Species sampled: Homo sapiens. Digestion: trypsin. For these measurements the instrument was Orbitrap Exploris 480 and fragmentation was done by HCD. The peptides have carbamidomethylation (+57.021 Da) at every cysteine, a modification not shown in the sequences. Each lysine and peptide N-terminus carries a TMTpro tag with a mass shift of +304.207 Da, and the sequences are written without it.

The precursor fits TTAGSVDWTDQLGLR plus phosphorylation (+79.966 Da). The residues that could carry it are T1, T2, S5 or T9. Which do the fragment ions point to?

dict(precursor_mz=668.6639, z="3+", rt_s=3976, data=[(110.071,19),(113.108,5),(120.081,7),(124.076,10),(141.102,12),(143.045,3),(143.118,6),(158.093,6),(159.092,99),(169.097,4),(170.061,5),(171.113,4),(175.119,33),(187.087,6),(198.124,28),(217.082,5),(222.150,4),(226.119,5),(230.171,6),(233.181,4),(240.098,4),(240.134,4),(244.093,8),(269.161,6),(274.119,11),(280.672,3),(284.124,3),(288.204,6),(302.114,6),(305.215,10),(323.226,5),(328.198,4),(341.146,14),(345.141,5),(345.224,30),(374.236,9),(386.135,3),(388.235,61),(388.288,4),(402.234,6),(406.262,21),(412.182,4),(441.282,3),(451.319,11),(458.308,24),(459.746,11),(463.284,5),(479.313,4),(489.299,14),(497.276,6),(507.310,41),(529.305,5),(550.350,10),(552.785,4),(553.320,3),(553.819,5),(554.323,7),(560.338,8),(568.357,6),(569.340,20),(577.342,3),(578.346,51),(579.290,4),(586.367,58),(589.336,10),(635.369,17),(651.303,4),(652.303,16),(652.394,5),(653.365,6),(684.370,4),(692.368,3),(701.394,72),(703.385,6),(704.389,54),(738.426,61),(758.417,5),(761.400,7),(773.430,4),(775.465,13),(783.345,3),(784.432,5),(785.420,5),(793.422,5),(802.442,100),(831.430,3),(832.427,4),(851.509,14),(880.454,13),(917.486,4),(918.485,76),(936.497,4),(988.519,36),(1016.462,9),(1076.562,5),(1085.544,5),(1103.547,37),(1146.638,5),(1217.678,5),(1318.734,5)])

The modification resides on S5; written in full, TTAGS[+79.9663]VDWTDQLGLR. Compatible with b2 at 507.310, b3 at 578.346 and b4 at 635.369: S5. Not compatible: T2. Compatible with b1 at 406.262, b2 at 507.310 and b3 at 578.346: S5. Not compatible: T1. Evidence: y7 at 802.442, y8 at 988.519 and y9 at 1103.547. Fits S5. Does not fit T9.

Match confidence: 99%
Annotated peaks: {"y7": 802.442, "W immonium": 159.092, "b7-H3PO4": 918.485, "y6": 701.394, "y5": 586.367, "b5-H3PO4": 704.389, "b3": 578.346, "b2": 507.310, "y9": 1103.547, "y8": 988.519, "y1": 175.119, "y3": 345.224, "y4": 458.308, "b1": 406.262, "y5-NH3": 569.340, "b4": 635.369, "b2-H2O": 489.299, "int(DW-CO)": 274.119, "a3": 550.350, "tag ion": 305.215, "b7": 1016.462, "b3-H2O": 560.338, "int(DQ)": 244.093, "y2": 288.204, "y1-NH3": 158.093, "int(DW)": 302.114, "int(LG-CO)": 143.118, "y9-H2O": 1085.544, "int(TD)": 217.082, "int(TDQ)": 345.141, "y7-NH3": 785.420, "y7-H2O": 784.432, "y3-NH3": 328.198, "int(LG)": 171.113, "y6-NH3": 684.370, "a2": 479.313, "y4-NH3": 441.282}